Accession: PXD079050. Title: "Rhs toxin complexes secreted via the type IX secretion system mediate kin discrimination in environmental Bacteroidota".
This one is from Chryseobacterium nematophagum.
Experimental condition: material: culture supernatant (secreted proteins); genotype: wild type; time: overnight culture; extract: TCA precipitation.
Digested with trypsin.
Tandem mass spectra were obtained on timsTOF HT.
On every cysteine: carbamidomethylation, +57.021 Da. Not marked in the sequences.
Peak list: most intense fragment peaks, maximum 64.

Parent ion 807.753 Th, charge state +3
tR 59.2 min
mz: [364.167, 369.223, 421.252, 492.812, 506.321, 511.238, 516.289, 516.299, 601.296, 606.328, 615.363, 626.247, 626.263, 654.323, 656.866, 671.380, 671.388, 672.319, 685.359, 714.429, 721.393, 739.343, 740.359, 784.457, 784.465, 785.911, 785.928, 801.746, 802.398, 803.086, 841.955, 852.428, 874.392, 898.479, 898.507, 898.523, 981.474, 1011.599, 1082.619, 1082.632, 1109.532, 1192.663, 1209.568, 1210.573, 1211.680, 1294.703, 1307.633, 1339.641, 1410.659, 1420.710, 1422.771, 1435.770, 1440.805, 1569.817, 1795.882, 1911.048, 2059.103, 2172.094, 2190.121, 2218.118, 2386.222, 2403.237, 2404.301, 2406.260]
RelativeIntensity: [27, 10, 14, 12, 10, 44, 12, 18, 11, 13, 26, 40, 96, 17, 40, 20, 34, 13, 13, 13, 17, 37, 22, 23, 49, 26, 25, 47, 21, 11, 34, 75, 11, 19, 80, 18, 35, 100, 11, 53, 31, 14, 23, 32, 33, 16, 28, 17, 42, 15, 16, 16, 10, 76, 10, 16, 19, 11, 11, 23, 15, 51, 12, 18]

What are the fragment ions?
364.167	y3
511.238	y4
626.263	y5
739.343	y6
852.428	y7
981.474	y8
1109.532	y9
1210.573	y10
1339.641	y11
1410.659	y12
671.380	b7
784.465	b8
421.252	b9²⁺
898.507	b10
1011.599	b11
1082.632	b12
1211.680	b13
656.866	b14²⁺
1440.805	b15
1569.817	b16
841.955	b17²⁺
1911.048	b19
2218.118	b21
1294.703	b14-H2O
1422.771	b15-H2O
2190.121	a21
801.746	p-H2O³⁺

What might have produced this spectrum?
* RSVAGSLIGGIAETQELLDFCGK (high, 99%)

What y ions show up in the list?
y3, y4, y5, y6, y7, y8, y9, y10, y11 and y12.

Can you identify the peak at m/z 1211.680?
m/z: 1211.680 | Ion: b13 | Description: the first 13 residues (RSVAGSLIGGIAE), charge 1+

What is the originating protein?
NAD(P)-dependent alcohol dehydrogenase (D1632_17115, A0A3M7L7U6), residues 291 to 313; it is shared, with other genes numbering 1.

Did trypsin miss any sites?
Missed after R1; count 1.